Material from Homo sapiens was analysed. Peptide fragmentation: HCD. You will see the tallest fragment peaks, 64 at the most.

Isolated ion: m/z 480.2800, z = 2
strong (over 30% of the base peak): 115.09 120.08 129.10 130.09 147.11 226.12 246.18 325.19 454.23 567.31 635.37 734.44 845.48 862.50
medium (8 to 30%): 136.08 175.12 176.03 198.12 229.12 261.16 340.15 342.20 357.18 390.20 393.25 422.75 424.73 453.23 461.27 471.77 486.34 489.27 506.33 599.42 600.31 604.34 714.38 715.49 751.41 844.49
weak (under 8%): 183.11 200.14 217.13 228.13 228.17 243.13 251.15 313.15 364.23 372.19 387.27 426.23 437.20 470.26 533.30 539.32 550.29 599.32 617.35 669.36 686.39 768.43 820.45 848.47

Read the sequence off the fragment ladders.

From precursor m/z 480.2800 and charge 2+, the neutral mass comes to 958.545 Da.

y fragments, read from the C-terminus, starting with one water and one proton (19.018):
y1 147.11: +128.09 = K
y2 246.18: +99.07 = V
y3 393.25: +147.07 = F
y4 506.33: +113.08 = L/I
y5 635.37: +129.04 = E
y6 734.44: +99.07 = V
y7 862.50: +128.06 = Q
Delta mass, final y ion to intact peptide (MH+): 97.05 = P

b ladder, read from the N-terminal end, beginning with a proton (1.007):
b2 226.12: +225.11 = a gap that fits P + Q (order open)
b3 325.19: +99.07 = V
b4 454.23: +129.04 = E
b5 567.31: +113.08 = L/I
b6 714.38: +147.07 = F
Last b ion to MH+ minus water: 227.16 = a gap that fits K + V (order open)

It matches PQVELFVK, which is 958.549 Da by calculation. Caveat: nothing in these steps tells L from I.

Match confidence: 0.99
Fragment ions: 147.11: y1; 246.18: y2; 393.25: y3; 506.33: y4; 635.37: y5; 734.44: y6; 862.50: y7; 226.12: b2; 325.19: b3; 454.23: b4; 567.31: b5; 714.38: b6; 129.10: y1-H2O; 130.09: y1-NH3; 228.17: y2-H2O; 844.49: y7-H2O; 845.48: y7-NH3; 422.75: y7-H2O(2+); 437.20: b4-NH3; 550.29: b5-NH3; 198.12: a2; 426.23: a4; 539.32: a5; 686.39: a6; 471.77: precursor-NH3(2+); 200.14: internal QV-CO; 228.13: internal QV; 229.12: internal VE; 243.13: internal EL; 261.16: internal LF; 342.20: internal VEL; 357.18: internal QVE; 372.19: internal ELF-H2O; 390.20: internal ELF; 470.26: internal QVEL; 489.27: internal VELF; 120.08: F immonium